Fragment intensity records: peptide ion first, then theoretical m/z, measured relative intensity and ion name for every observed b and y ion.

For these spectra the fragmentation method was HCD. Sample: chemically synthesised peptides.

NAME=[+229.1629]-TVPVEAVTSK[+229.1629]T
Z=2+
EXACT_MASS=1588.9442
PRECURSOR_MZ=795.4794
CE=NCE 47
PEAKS
331.218 (100) b1
430.286 (39) b2
477.323 (7) y2
527.339 (3) b3
564.355 (11) y3
626.407 (6) b4
665.403 (10) y4
755.450 (10) b5
764.472 (3) y5
826.487 (4) b6
835.509 (2) y6
1160.672 (2) y9

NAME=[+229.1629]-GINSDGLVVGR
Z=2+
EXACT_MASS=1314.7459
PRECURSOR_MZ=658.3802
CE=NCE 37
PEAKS
175.119 (31) y1
232.140 (11) y2
287.192 (19) b1
331.209 (9) y3
400.276 (11) b2
430.277 (5) y4
514.319 (12) b3
543.361 (2) y5
600.383 (100) y6
715.410 (6) y7
716.378 (50) b5
773.399 (53) b6
802.442 (8) y8
886.483 (59) b7
916.485 (18) y9
985.552 (32) b8
1029.569 (6) y10
1084.620 (6) b9
1141.641 (13) b10

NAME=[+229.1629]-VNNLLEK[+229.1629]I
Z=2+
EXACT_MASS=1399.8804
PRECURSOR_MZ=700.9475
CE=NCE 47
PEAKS
329.239 (62) b1
443.282 (56) b2
489.360 (46) y2
557.324 (100) b3
618.402 (31) y3
670.409 (69) b4
731.486 (29) y4
783.493 (25) b5
844.570 (8) y5
912.535 (19) b6
958.613 (4) y6
1072.656 (6) y7

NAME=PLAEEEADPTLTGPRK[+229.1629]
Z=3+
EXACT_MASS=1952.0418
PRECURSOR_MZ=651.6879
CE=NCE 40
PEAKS
211.144 (24) b2
282.181 (10) b3
343.729 (2) y4^2
376.276 (17) y1
411.224 (3) b4
450.795 (1) y6^2
501.319 (2) y7^2
549.845 (100) y8^2
607.359 (3) y9^2
642.877 (6) y10^2
686.451 (3) y4
707.399 (7) y11^2
771.920 (6) y12^2
787.499 (4) y5
836.441 (4) y13^2
871.960 (7) y14^2
900.583 (2) y6
928.502 (1) y15^2
1001.630 (2) y7
1098.683 (17) y8
1213.710 (2) y9
1284.747 (1) y10